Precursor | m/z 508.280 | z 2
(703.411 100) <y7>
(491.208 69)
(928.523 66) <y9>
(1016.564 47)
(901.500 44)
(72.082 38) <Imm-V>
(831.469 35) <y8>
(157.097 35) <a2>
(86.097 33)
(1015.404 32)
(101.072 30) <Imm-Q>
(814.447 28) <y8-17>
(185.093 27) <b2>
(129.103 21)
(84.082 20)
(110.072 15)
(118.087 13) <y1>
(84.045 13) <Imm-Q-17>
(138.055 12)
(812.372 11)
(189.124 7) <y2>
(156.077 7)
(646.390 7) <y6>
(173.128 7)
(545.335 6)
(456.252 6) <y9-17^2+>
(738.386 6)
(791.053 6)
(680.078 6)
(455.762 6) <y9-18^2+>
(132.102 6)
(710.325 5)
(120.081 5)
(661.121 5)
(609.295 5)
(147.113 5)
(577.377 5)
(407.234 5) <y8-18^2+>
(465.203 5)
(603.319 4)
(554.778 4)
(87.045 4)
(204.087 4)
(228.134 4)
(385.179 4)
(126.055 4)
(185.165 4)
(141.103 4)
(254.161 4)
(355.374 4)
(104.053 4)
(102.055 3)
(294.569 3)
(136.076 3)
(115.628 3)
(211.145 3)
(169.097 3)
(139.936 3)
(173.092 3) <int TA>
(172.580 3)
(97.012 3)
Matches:
  SPQGTVRTAV (confident)
Molecular formula: C42H74N14O15 | Calculated monoisotopic mass: 1014.5458 Da | Source protein: Tapasin-related protein (TAPBPL, Q9BX59) | Observed mass: 1014.545 Da | Order not shown by the fragments: T5-T8

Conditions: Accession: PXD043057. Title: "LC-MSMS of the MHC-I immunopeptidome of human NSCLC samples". Species of origin: Homo sapiens. Sample conditions: material: lung tumor tissue; clinical group: non-small cell lung carcinoma; extract: MHC class I immunoprecipitation (W6/32), eluted peptides. The peptides were not produced by a protease digestion step. Mass spectrometer used: orbitrap.